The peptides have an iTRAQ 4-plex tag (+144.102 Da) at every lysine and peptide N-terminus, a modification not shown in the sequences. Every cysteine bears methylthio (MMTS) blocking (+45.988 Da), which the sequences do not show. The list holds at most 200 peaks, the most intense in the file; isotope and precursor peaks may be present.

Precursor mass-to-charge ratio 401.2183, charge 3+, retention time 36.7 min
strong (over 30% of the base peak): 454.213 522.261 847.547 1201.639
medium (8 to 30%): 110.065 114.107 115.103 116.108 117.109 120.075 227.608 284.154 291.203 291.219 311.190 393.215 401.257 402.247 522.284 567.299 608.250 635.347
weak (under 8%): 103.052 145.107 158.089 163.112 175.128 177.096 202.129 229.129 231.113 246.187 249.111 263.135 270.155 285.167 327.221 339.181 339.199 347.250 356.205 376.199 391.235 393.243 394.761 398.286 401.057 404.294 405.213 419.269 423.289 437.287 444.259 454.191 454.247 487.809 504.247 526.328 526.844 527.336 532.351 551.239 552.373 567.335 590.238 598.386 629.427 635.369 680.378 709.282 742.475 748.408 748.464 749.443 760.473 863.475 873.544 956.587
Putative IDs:
#1 GHDLLEFAR [0.99]
Formula: C51[13C]3H84N15[15N]O15
Theoretical neutral mass: 1200.6373 Da
Precursor error: -3.5 ppm
Backbone bonds with an ion: 6 of 8
Precursor neutral mass: 1200.633 Da
Stretches of unproven order: F7-R9
Fragment assignments:
| m/z | ion |
|---|---|
| 393.215 | y3 |
| 522.261 | y4 |
| 635.347 | y5 |
| 202.129 | b1 |
| 339.181 | b2 |
| 454.213 | b3 |
| 227.608 | b3++ |
| 567.299 | b4 |
| 284.154 | b4++ |
| 680.378 | b5 |
| 405.213 | b6++ |
| 158.089 | y1-NH3 |
| 229.129 | y2-NH3 |
| 376.199 | y3-NH3 |
| 504.247 | y4-H2O |
| 311.190 | a2 |
| 1201.639 | precursor |
| 145.107 | tag ion |
| 114.107 | reporter ion |
| 115.103 | reporter ion |
| 116.108 | reporter ion |
| 117.109 | reporter ion |

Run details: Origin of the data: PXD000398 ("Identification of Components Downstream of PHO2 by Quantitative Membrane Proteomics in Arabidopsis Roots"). Sampled organism(s): Arabidopsis thaliana. Recorded for this sample: material: root; fraction: SCX fraction 48. Proteins were subjected to digestion with trypsin. The instrument used was TripleTOF 5600.